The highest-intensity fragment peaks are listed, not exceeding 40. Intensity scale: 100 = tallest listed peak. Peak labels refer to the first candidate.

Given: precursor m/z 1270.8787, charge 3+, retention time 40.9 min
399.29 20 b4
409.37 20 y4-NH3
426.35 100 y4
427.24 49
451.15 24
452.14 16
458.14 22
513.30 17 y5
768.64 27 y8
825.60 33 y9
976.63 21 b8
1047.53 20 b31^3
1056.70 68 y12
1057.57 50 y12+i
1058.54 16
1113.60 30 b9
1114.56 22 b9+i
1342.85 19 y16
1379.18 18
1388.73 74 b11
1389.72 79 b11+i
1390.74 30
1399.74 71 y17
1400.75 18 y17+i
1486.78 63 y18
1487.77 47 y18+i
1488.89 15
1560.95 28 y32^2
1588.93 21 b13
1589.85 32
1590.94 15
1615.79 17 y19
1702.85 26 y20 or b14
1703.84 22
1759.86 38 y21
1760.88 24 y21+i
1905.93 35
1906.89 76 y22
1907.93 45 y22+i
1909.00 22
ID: [Acetyl]-SVLGEYERHC[Carbamidomethyl]DSINSDFGSESGGGGDSGSGPSASPGPR [0.90]
Modified residues: acetylation on the N-terminus and carbamidomethylation on C10
Error: +1.2 ppm
Matched intensity: 77%
Cleavages seen: 18 of 37
Source protein: Serine/threonine-protein kinase Nek9 (Nek9, A0A8I6AQL7)
Observed mass: 3809.614 Da

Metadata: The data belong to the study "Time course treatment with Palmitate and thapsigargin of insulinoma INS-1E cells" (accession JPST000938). Material from Rattus rattus was analysed. Digest: trypsin. Run on LTQ Orbitrap Velos, fragmented with CID. Expect fragment mass errors of up to 0.5 m/z.